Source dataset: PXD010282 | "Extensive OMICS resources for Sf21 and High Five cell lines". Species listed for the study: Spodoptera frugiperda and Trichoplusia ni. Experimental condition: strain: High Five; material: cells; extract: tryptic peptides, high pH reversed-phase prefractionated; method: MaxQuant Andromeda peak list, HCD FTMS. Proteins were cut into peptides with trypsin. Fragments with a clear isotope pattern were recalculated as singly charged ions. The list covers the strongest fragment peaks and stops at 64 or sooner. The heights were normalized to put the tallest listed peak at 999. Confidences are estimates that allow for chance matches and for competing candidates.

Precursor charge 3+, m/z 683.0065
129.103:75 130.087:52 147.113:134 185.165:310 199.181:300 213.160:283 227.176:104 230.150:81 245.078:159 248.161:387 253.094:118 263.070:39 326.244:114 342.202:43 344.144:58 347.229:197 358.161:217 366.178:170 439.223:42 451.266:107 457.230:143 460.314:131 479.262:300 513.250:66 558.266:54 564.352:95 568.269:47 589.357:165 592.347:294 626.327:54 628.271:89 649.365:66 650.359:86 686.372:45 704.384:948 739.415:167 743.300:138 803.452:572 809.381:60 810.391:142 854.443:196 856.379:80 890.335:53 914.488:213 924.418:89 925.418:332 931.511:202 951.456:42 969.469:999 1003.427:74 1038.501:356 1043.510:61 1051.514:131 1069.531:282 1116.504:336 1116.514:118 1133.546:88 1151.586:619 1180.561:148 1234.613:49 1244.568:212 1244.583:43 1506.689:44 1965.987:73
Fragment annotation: 147.113 [y1], 248.161 [y2], 347.229 [y3], 460.314 [y4], 589.357 [y5], 704.384 [y6], 803.452 [y7], 931.511 [y8], 227.176 [b2], 342.202 [b3], 479.262 [b4], 592.347 [b5], 739.415 [b6], 854.443 [b7], 969.469 [b8], 1116.504 [b9], 1244.568 [b10], 129.103 [y1-H2O], 130.087 [y1-NH3], 230.150 [y2-H2O], 686.372 [y6-H2O], 914.488 [y8-NH3], 951.456 [b8-H2O], 1180.561 [b10-CH4SO], 199.181 [a2], 451.266 [a4], 564.352 [a5], 185.165 [int(LV-CO)], 213.160 [int(LV)], 245.078 [int(DE)], 253.094 [int(DH)], 263.070 [int(DM[+15.9949])], 344.144 [int(VDE)], 358.161 [int(DEL)], 366.178 [int(IDH)], 457.230 [int(VDEL)]
ID: IIDHIFDDM[+15.9949]QVDELVTK (99%)
Modifications: oxidation on M9
Chemical formula: C90H143N21O31S
Calculated monoisotopic mass: 2045.9980 Da
Matched intensity: 70%
Backbone bonds with an ion: 15 of 16